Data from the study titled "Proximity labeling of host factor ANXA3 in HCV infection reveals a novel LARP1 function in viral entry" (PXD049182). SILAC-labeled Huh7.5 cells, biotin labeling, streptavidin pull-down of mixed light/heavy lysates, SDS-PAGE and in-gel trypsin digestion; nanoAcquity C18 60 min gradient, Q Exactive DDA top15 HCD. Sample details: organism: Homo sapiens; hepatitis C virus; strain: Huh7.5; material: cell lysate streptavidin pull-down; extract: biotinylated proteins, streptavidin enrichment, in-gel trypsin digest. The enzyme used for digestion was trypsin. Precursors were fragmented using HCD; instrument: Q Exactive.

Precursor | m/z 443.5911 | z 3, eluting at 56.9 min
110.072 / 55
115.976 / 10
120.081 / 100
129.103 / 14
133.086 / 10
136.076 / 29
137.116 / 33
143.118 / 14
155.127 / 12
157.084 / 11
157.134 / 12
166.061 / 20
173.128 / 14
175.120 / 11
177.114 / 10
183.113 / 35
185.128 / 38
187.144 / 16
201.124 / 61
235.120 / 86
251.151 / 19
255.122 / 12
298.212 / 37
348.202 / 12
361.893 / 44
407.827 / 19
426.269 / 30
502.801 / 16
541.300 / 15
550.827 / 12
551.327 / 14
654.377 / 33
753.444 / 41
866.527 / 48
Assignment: LDPHLVLDQLR(+10.01) - very strong
Molecular formula: C53[13C]6H99N13[15N]4O17
Theoretical neutral mass: 1327.7488 Da
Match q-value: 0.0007
Neutral mass: 1327.751 Da
Order not shown by the fragments: L1-D2, P3-H4
Peaks accounted for: 185.128 = y1; 298.212 = y2; 426.269 = y3; 541.300 = y4; 654.377 = y5; 753.444 = y6; 866.527 = y7; 550.827 = y9 2+; 201.124 = a2; 348.202 = int PHL; 110.072 = immonium H; 551.327 = y9 2+ iso1